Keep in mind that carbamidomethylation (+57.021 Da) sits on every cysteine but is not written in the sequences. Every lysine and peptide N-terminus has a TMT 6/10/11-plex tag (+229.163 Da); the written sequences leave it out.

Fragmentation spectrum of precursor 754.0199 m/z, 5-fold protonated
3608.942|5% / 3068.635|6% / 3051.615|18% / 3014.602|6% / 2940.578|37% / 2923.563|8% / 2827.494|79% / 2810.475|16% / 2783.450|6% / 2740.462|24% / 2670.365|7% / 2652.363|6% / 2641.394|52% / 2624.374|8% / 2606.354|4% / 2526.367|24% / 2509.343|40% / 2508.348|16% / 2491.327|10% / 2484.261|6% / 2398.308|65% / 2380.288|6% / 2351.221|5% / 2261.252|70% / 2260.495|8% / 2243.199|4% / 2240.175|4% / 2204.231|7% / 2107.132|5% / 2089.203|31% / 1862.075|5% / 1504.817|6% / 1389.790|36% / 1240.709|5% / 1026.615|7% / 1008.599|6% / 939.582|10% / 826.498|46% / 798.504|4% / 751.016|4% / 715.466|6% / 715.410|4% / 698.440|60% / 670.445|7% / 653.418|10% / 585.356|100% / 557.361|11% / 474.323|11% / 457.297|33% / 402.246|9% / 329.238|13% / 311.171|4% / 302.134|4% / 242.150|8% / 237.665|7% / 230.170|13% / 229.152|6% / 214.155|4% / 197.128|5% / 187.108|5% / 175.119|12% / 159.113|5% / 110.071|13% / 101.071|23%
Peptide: VQQLQISVDQHGDNLKN(deam)TKSEIAELNR (near certain)
Molecular formula: C153[13C]12H276N43[15N]3O53
Theoretical neutral mass: 3765.0630 Da
Mass error: +0.0 ppm
Cleavages seen: 19 of 26
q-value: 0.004
Residues whose order the peaks leave open: N14-L15, T18-E21, I22-E24, L25-N26
Assigned peaks: 585.356: b3; 2827.494: y21; 2261.252: y16; 2398.308: y17; 698.440: b4; 2641.394: y19; 826.498: b5; 2509.343: y18-NH3; 2940.578: y22; 1389.790: y10; 457.297: b2; 2089.203: y14; 2526.367: y18; 2740.462: y20; 101.071: Imm-Q; 2508.348: y18-H2O; 2810.475: y21-NH3; 110.071: Imm-H; 230.170: tag ion; 329.238: b1; 175.119: y1; 557.361: a3; 939.582: b6; 402.246: y3; 242.150: internal QL; 2624.374: y19-NH3; 2923.563: y22-NH3; 670.445: a4; 1026.615: b7; 2204.231: y15; 1008.599: b7-H2O; 2380.288: y17-H2O; 1504.817: y11; 3068.635: y23; 159.113: internal SV-CO; 1240.709: b9; 187.108: internal SV; 1862.075: y12; 214.155: internal QL-CO; 715.410: y6; 302.134: internal SVD; 798.504: a5

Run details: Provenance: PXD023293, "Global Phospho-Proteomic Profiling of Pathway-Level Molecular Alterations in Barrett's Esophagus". The biological source of the sample is Homo sapiens. Pilot study mapping proteome and phosphoproteome changes in Barrett's esophagus lesions versus paired adjacent normal squamous tissue and biopsies from non-Barrett's patients. Two cohorts of ten biopsies each (discovery, deeply fractionated; validation, shallow) were TMT-multiplexed, with phosphopeptide enrichment. Sample details: material: esophageal biopsy; multiplexed: Barrett's esophagus, paired adjacent normal and non-Barrett's control biopsies. enzyme=trypsin. The peptides were measured on Q Exactive HF-X. Where isotope peaks gave a fragment's charge, it was converted to its singly charged m/z.